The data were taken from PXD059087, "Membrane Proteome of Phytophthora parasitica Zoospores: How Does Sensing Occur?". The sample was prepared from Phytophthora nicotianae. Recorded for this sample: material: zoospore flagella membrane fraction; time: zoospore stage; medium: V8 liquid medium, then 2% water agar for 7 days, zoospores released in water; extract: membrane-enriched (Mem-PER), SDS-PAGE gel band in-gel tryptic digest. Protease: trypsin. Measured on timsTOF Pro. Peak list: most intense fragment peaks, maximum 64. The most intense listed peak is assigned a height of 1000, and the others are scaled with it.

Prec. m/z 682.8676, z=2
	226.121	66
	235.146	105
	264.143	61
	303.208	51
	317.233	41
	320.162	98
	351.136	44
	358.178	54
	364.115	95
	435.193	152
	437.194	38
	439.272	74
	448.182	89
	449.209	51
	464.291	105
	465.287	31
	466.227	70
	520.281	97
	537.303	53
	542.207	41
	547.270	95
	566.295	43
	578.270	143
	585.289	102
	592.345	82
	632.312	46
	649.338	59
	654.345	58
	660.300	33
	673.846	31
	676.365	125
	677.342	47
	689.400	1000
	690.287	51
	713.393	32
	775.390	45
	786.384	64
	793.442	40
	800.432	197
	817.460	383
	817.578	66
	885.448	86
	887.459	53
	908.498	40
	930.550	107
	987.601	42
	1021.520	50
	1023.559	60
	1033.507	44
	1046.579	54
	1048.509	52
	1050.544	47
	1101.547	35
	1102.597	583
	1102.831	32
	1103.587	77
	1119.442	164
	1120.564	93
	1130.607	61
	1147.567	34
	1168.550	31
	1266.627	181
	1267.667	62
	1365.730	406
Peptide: VYGDLQPQFVAK
Posterior probability: 99%
Elemental formula: C64H97N15O18; Theoretical neutral mass: 1363.7136 Da; Error: +5.2 ppm; Explained intensity: 46%; Bond coverage: 9 of 11; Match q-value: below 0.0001; Precursor neutral mass: 1363.721 Da
Fragment annotation: 226.121 is internal QP; 235.146 is a2; 320.162 is b3; 435.193 is b4; 464.291 is y4; 592.345 is y5; 673.846 is p-18^2+; 689.400 is y6; 800.432 is y7-17; 817.460 is y7; 930.550 is y8; 1048.509 is b9; 1102.597 is y10; 1147.567 is b10